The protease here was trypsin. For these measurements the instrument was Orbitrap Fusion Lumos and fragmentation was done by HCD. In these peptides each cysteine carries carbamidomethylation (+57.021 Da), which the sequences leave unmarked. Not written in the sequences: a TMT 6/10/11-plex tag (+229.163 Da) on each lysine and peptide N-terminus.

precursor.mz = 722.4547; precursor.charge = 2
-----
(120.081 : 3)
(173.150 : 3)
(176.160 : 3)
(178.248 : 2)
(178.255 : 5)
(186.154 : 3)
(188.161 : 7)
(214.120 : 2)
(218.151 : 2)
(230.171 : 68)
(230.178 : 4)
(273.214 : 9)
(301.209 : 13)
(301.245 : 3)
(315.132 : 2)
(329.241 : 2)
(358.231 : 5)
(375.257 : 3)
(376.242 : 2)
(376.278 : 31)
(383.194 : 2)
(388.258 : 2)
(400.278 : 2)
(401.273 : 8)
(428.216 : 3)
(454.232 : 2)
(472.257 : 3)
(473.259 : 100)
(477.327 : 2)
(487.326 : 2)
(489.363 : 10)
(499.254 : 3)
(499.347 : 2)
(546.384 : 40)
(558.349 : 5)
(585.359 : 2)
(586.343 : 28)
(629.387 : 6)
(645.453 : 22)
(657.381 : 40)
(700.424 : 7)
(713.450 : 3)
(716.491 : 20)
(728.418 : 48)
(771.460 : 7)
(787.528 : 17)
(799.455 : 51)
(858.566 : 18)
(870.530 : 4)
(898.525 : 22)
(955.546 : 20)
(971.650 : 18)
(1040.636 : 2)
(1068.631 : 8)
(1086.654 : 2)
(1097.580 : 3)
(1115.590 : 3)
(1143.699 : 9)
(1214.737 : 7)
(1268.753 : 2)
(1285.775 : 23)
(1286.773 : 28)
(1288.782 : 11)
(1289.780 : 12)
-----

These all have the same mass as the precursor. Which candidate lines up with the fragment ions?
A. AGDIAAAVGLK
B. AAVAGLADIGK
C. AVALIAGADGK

Answer: A (AGDIAAAVGLK).

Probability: 99%
Fragment matches:
214.120  int. AAA
230.171  tag ion
273.214  a1
301.209  b1
358.231  b2
376.278  y1
473.259  b3
489.363  y2
546.384  y3
558.349  a4
586.343  b4
629.387  a5
645.453  y4
657.381  b5
700.424  a6
713.450  p-H2O^2
716.491  y5
728.418  b6
771.460  a7
787.528  y6
799.455  b7
858.566  y7
870.530  a8
898.525  b8
955.546  b9
971.650  y8
1040.636  a10
1068.631  b10
1143.699  y10